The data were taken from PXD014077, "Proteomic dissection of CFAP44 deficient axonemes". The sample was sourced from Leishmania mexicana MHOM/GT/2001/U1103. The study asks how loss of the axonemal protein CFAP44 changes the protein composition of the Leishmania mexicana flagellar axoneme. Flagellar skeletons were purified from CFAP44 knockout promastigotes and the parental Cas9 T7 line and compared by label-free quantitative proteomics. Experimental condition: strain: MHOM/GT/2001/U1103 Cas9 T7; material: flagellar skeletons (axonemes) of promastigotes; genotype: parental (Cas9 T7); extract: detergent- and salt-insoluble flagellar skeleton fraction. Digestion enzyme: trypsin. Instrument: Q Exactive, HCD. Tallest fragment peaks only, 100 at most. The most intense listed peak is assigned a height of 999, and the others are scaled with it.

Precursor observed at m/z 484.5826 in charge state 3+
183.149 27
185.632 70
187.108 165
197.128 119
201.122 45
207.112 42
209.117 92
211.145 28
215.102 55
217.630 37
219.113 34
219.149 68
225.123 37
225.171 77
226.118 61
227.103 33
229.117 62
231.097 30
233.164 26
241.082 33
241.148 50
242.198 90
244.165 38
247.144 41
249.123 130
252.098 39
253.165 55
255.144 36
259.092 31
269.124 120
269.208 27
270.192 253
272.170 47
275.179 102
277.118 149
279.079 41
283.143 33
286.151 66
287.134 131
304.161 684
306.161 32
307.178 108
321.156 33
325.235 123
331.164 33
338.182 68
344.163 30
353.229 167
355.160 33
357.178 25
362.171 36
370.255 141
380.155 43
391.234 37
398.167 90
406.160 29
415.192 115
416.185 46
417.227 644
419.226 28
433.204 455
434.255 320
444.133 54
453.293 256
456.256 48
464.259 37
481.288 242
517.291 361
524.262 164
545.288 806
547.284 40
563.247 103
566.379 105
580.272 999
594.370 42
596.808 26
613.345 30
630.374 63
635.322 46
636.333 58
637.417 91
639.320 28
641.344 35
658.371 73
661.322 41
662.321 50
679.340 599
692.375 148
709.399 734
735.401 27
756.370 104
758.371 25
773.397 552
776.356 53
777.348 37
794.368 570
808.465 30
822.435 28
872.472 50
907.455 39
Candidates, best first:
1. RLM[+15.9949]QLDVFEER [secure, 99%]
Backbone bonds with an ion: 9 of 10 | Organism: Leishmania mexicana | Residues whose order the peaks leave open: R1-L2
Annotation: 580.27 -> y4+, 545.29 -> b4+, 709.40 -> b6-CH4SO+, 304.16 -> y2+, 417.23 -> b3+, 679.34 -> y5+, 794.37 -> y6+, 773.40 -> b6+, 433.20 -> y3+, 517.29 -> a4+, 270.19 -> b2+, 481.29 -> b4-CH4SO+, 353.23 -> b3-CH4SO+, 187.11 -> int(DV-CO), 277.12 -> int(FE), 287.13 -> y2-NH3+, 249.12 -> int(FE-CO), 415.19 -> y3-H2O+, 756.37 -> b6-NH3+, 563.25 -> y4-NH3+, 209.12 -> b3++, 242.20 -> a2+, 658.37 -> b5+, 219.15 -> int(VF-CO), 286.15 -> y2-H2O+, 630.37 -> a5+, 229.12 -> int(LD), 253.17 -> b2-NH3+, 215.10 -> int(DV), 776.36 -> y6-H2O+, 872.47 -> b7+, 201.12 -> int(LD-CO), 594.37 -> b5-CH4SO+, 247.14 -> int(VF), 907.46 -> y7+, 777.35 -> y6-NH3+, 362.17 -> int(DVF), 641.34 -> b5-NH3+, 241.08 -> int(EE-H2O), 259.09 -> int(EE), 808.47 -> b7-CH4SO+, 231.10 -> int(EE-CO), 406.16 -> int(FEE), 639.32 -> b10++, 357.18 -> int(QLD)